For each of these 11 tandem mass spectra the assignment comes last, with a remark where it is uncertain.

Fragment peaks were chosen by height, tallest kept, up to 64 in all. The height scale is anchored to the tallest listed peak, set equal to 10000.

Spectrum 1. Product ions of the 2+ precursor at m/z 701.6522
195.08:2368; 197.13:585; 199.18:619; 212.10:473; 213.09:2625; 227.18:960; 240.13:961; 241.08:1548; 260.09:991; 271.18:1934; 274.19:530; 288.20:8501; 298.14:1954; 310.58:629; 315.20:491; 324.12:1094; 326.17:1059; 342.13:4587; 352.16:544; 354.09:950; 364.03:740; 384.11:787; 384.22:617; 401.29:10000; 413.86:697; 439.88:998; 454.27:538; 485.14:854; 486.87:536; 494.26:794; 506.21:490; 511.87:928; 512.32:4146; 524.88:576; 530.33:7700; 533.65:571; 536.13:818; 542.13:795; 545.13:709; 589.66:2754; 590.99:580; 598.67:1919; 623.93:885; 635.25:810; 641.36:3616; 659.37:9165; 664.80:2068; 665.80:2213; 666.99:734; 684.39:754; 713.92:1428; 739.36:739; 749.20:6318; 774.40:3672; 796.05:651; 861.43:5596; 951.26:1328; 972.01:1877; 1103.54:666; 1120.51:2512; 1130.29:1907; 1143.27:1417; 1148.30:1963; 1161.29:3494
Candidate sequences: unassigned

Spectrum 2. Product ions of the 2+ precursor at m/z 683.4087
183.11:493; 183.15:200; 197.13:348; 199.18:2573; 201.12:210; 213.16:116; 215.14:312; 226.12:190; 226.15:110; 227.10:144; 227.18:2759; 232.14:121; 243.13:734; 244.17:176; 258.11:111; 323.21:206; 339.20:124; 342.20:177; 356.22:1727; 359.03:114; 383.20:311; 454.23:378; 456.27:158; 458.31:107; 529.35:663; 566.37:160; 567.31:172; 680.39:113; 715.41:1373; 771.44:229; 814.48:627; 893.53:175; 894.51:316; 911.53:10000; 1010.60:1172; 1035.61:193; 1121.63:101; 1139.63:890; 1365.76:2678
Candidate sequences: unknown

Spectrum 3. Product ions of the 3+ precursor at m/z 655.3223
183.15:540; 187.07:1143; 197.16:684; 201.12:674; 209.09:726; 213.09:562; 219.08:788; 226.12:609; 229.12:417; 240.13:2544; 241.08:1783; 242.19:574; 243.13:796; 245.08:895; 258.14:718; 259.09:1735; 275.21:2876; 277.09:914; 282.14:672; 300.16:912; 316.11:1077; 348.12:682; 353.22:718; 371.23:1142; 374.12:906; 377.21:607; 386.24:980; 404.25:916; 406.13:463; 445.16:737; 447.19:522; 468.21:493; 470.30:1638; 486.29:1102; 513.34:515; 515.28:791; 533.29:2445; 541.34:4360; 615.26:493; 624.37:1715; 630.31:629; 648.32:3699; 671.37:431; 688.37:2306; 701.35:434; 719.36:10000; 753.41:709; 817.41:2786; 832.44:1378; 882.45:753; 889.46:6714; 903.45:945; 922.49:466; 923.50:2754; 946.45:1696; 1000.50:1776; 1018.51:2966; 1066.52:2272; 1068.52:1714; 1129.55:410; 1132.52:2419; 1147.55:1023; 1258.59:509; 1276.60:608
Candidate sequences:
* KLEVAM(+15.99)EEEGLADEEKK, probability 99%
Formula: C82H138N20O33S; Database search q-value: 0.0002; Organism: Homo sapiens
Annotated peaks:
183.15:540 <unknown>; 187.07:1143 <int. EG>; 197.16:684 <unknown>; 201.12:674 <int. EV-28>; 209.09:726 <unknown>; 213.09:562 <unknown>; 219.08:788 <int. AM(+15.99)>; 226.12:609 <unknown>; 229.12:417 <int. EV>; 240.13:2544 <unknown>; 241.08:1783 <int. EE-18>; 242.19:574 <b2>; 243.13:796 <int. LE>; 245.08:895 <int. DE>; 258.14:718 <y4-18^2>; 259.09:1735 <int. EE>; 275.21:2876 <y2>; 277.09:914 <int. M(+15.99)E>; 282.14:672 <int. EVA-18>; 300.16:912 <int. EVA>; 316.11:1077 <int. EEG>; 348.12:682 <int. AM(+15.99)E>; 353.22:718 <b3-18>; 371.23:1142 <b3>; 374.12:906 <int. DEE>; 377.21:607 <unknown>; 386.24:980 <y3-18>; 404.25:916 <y3>; 406.13:463 <int. M(+15.99)EE>; 445.16:737 <int. EEEG>; 447.19:522 <int. EVAM(+15.99)>; 468.21:493 <unknown>; 470.30:1638 <b4>; 486.29:1102 <unknown>; 513.34:515 <a5>; 515.28:791 <y4-18>; 533.29:2445 <y4>; 541.34:4360 <b5>; 615.26:493 <unknown>; 624.37:1715 <b6-64>; 630.31:629 <y5-18>; 648.32:3699 <y5>; 671.37:431 <unknown>; 688.37:2306 <b6>; 701.35:434 <y6-18>; 719.36:10000 <y6>; 753.41:709 <b7-64>; 817.41:2786 <b7>; 832.44:1378 <y7>; 882.45:753 <b8-64>; 889.46:6714 <y8>; 903.45:945 <unknown>; 922.49:466 <unknown>; 923.50:2754 <unknown>; 946.45:1696 <b8>; 1000.50:1776 <y9-18>; 1018.51:2966 <y9>; 1066.52:2272 <unknown>; 1068.52:1714 <b10-64>; 1129.55:410 <y10-18>; 1132.52:2419 <b10>; 1147.55:1023 <y10>; 1258.59:509 <y11-18>; 1276.60:608 <y11>

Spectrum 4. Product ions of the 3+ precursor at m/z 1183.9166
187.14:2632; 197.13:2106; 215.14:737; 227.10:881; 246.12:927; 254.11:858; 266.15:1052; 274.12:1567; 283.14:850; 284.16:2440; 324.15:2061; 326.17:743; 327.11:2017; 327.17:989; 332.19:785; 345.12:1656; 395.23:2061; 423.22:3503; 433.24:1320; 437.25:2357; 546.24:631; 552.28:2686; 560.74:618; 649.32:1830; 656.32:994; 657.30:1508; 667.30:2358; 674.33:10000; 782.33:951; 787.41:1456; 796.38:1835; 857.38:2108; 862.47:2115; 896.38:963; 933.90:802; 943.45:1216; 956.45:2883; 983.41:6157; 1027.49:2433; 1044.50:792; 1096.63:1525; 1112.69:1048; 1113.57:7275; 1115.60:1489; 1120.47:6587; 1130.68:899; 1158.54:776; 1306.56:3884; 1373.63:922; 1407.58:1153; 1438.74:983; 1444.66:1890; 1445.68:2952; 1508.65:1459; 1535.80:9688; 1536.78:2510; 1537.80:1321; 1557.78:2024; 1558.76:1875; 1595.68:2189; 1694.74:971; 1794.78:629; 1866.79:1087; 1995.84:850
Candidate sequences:
* INSFEEHVASTSAALPSC(+57.02)LPPEVPTQLPGQNMK, probability 90%
Formula: C154H245N41O51S2; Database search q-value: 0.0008; Organism: Homo sapiens
Annotated peaks:
187.14:2632 <unknown>; 197.13:2106 <unknown>; 215.14:737 <unknown>; 227.10:881 <unknown>; 246.12:927 <unknown>; 254.11:858 <unknown>; 266.15:1052 <unknown>; 274.12:1567 <unknown>; 283.14:850 <int. PGQ>; 284.16:2440 <unknown>; 324.15:2061 <int. PPE>; 326.17:743 <int. PEV>; 327.11:2017 <int. PSC(+57.02)-18>; 327.17:989 <int. PTQ>; 332.19:785 <unknown>; 345.12:1656 <int. PSC(+57.02)>; 395.23:2061 <unknown>; 423.22:3503 <int. PPEV>; 433.24:1320 <unknown>; 437.25:2357 <unknown>; 546.24:631 <unknown>; 552.28:2686 <unknown>; 560.74:618 <unknown>; 649.32:1830 <unknown>; 656.32:994 <unknown>; 657.30:1508 <y6-17>; 667.30:2358 <unknown>; 674.33:10000 <y6>; 782.33:951 <unknown>; 787.41:1456 <y7>; 796.38:1835 <unknown>; 857.38:2108 <b7>; 862.47:2115 <unknown>; 896.38:963 <unknown>; 933.90:802 <unknown>; 943.45:1216 <unknown>; 956.45:2883 <b8>; 983.41:6157 <unknown>; 1027.49:2433 <b9>; 1044.50:792 <unknown>; 1096.63:1525 <unknown>; 1112.69:1048 <unknown>; 1113.57:7275 <y10>; 1115.60:1489 <unknown>; 1120.47:6587 <unknown>; 1130.68:899 <unknown>; 1158.54:776 <unknown>; 1306.56:3884 <unknown>; 1373.63:922 <b13>; 1407.58:1153 <unknown>; 1438.74:983 <y13>; 1444.66:1890 <b14>; 1445.68:2952 <unknown>; 1508.65:1459 <unknown>; 1535.80:9688 <y14>; 1536.78:2510 <unknown>; 1537.80:1321 <unknown>; 1557.78:2024 <unknown>; 1558.76:1875 <unknown>; 1595.68:2189 <unknown>; 1694.74:971 <unknown>; 1794.78:629 <unknown>; 1866.79:1087 <unknown>; 1995.84:850 <unknown>

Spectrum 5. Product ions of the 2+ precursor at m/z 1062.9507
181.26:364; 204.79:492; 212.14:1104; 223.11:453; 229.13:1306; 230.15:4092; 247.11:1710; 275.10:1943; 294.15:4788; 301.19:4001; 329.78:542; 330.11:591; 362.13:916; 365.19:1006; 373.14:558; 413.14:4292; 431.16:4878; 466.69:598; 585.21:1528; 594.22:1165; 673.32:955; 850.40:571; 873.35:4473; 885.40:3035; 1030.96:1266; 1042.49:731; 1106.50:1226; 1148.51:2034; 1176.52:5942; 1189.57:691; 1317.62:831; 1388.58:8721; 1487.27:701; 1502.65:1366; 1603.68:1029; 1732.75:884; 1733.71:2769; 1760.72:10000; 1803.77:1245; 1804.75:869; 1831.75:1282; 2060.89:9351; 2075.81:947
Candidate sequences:
* (-17.03)-QYSSYNFFRPDNEEAM(+15.99)K, probability 99%
Formula: C94H129N23O32S; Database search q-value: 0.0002; Organism: Homo sapiens
Annotated peaks:
181.26:364 <unknown>; 204.79:492 <unknown>; 212.14:1104 <unknown>; 223.11:453 <unknown>; 229.13:1306 <unknown>; 230.15:4092 <y2-64>; 247.11:1710 <a2>; 275.10:1943 <b2>; 294.15:4788 <y2>; 301.19:4001 <y3-64>; 329.78:542 <unknown>; 330.11:591 <unknown>; 362.13:916 <b3>; 365.19:1006 <y3>; 373.14:558 <int. NEE>; 413.14:4292 <unknown>; 431.16:4878 <b4-18>; 466.69:598 <y8-17^2>; 585.21:1528 <int. PDNEE>; 594.22:1165 <b5-18>; 673.32:955 <y6-64>; 850.40:571 <unknown>; 873.35:4473 <b7>; 885.40:3035 <y8-64>; 1030.96:1266 <unknown>; 1042.49:731 <unknown>; 1106.50:1226 <unknown>; 1148.51:2034 <a9>; 1176.52:5942 <b9>; 1189.57:691 <unknown>; 1317.62:831 <unknown>; 1388.58:8721 <b11>; 1487.27:701 <unknown>; 1502.65:1366 <b12>; 1603.68:1029 <unknown>; 1732.75:884 <unknown>; 1733.71:2769 <unknown>; 1760.72:10000 <b14>; 1803.77:1245 <unknown>; 1804.75:869 <unknown>; 1831.75:1282 <b15>; 2060.89:9351 <unknown>; 2075.81:947 <unknown>

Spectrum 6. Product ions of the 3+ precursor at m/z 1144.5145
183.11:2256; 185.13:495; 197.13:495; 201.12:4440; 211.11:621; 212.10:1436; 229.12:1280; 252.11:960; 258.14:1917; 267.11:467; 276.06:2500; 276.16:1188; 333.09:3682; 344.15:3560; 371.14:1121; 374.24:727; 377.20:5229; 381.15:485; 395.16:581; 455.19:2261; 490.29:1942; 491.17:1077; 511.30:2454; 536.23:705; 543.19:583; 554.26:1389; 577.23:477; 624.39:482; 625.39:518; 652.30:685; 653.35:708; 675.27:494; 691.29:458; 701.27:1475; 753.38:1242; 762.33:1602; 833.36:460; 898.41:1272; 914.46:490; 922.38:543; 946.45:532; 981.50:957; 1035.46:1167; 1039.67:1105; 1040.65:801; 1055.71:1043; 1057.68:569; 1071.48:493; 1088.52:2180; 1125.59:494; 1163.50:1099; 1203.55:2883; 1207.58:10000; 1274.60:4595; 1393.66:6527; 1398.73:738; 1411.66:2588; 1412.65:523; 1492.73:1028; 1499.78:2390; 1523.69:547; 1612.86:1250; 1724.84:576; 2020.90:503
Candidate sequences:
* EVC(+57.02)DGWSLANHEYFALQHADSSNFYITEK, probability 90%
Formula: C153H215N39O50S; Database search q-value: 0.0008; Organism: Homo sapiens
Annotated peaks:
183.11:2256 <unknown>; 185.13:495 <int. LA>; 197.13:495 <unknown>; 201.12:4440 <a2>; 211.11:621 <b2-18>; 212.10:1436 <unknown>; 229.12:1280 <b2>; 252.11:960 <int. NH>; 258.14:1917 <y2-18>; 267.11:467 <int. HE>; 276.06:2500 <int. C(+57.02)D>; 276.16:1188 <y2>; 333.09:3682 <int. C(+57.02)DG>; 344.15:3560 <unknown>; 371.14:1121 <b3-18>; 374.24:727 <unknown>; 377.20:5229 <y3>; 381.15:485 <int. NHE>; 395.16:581 <unknown>; 455.19:2261 <unknown>; 490.29:1942 <y4>; 491.17:1077 <unknown>; 511.30:2454 <unknown>; 536.23:705 <unknown>; 543.19:583 <b5-18>; 554.26:1389 <unknown>; 577.23:477 <unknown>; 624.39:482 <unknown>; 625.39:518 <unknown>; 652.30:685 <unknown>; 653.35:708 <y5>; 675.27:494 <unknown>; 691.29:458 <unknown>; 701.27:1475 <unknown>; 753.38:1242 <unknown>; 762.33:1602 <unknown>; 833.36:460 <unknown>; 898.41:1272 <unknown>; 914.46:490 <y7>; 922.38:543 <unknown>; 946.45:532 <unknown>; 981.50:957 <unknown>; 1035.46:1167 <unknown>; 1039.67:1105 <unknown>; 1040.65:801 <unknown>; 1055.71:1043 <unknown>; 1057.68:569 <unknown>; 1071.48:493 <unknown>; 1088.52:2180 <y9>; 1125.59:494 <unknown>; 1163.50:1099 <b20-18^2>; 1203.55:2883 <y10>; 1207.58:10000 <unknown>; 1274.60:4595 <y11>; 1393.66:6527 <unknown>; 1398.73:738 <unknown>; 1411.66:2588 <unknown>; 1412.65:523 <unknown>; 1492.73:1028 <unknown>; 1499.78:2390 <unknown>; 1523.69:547 <unknown>; 1612.86:1250 <unknown>; 1724.84:576 <unknown>; 2020.90:503 <b17>

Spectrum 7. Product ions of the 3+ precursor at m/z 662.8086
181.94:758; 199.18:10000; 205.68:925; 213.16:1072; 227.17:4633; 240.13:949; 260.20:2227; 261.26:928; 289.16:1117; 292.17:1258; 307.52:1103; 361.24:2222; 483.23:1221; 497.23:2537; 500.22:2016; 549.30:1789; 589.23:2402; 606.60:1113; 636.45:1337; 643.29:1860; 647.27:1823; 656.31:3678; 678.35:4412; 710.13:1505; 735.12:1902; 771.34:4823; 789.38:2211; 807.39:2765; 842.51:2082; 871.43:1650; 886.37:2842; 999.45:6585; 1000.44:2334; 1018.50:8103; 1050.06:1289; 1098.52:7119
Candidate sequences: none found

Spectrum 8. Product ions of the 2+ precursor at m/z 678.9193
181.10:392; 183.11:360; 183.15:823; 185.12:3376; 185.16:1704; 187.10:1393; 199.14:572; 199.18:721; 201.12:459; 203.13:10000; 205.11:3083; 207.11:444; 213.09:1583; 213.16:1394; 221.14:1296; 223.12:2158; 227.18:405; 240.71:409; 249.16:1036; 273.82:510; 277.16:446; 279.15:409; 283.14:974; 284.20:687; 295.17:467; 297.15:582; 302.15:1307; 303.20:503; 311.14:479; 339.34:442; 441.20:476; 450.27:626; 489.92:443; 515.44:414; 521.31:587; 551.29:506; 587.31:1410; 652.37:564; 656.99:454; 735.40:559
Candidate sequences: unassigned

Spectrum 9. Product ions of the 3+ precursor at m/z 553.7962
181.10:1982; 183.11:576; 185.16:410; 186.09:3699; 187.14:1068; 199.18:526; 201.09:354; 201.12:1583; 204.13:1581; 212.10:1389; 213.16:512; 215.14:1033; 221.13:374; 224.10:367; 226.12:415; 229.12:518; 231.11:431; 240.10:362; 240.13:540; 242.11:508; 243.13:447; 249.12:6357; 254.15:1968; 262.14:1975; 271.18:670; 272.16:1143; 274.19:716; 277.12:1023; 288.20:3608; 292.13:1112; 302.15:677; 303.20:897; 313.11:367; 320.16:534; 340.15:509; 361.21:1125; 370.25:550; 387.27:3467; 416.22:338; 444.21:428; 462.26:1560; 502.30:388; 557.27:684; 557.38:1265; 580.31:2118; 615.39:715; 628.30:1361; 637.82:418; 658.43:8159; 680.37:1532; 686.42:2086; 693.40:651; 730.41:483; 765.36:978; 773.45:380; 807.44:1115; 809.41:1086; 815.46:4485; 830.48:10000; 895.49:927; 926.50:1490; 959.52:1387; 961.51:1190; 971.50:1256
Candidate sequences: none found

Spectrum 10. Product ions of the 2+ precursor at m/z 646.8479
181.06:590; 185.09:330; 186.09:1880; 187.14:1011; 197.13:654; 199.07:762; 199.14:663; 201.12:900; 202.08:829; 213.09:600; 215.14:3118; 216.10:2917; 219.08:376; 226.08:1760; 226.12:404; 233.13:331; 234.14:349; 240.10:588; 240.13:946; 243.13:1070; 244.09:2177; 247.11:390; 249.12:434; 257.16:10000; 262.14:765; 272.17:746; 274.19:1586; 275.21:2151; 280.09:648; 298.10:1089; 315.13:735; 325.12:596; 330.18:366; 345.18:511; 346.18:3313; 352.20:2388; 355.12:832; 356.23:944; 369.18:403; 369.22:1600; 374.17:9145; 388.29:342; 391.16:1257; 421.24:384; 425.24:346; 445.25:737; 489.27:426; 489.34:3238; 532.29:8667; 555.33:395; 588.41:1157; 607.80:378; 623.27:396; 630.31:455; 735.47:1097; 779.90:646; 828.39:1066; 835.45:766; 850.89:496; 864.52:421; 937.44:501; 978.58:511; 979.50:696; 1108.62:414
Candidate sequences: no reliable match

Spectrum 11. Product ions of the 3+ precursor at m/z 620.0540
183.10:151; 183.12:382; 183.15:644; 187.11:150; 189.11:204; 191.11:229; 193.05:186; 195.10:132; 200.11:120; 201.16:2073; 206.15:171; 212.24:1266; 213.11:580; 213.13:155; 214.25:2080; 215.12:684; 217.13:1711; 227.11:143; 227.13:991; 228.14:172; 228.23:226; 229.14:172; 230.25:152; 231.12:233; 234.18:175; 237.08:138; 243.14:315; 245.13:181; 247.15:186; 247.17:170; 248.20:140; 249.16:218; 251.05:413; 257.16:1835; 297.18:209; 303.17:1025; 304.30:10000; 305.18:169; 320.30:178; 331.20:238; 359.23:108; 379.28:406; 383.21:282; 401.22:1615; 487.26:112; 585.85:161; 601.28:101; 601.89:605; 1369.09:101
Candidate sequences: none found

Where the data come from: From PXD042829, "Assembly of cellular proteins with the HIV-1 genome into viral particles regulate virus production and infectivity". Organism: Homo sapiens. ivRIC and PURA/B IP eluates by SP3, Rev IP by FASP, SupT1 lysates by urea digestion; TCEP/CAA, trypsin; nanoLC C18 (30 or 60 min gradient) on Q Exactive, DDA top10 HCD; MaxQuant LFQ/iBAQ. The sample was digested using trypsin. Acquired on Q Exactive. Fragment m/z values are singly charged equivalents where a charge could be assigned, and as recorded otherwise.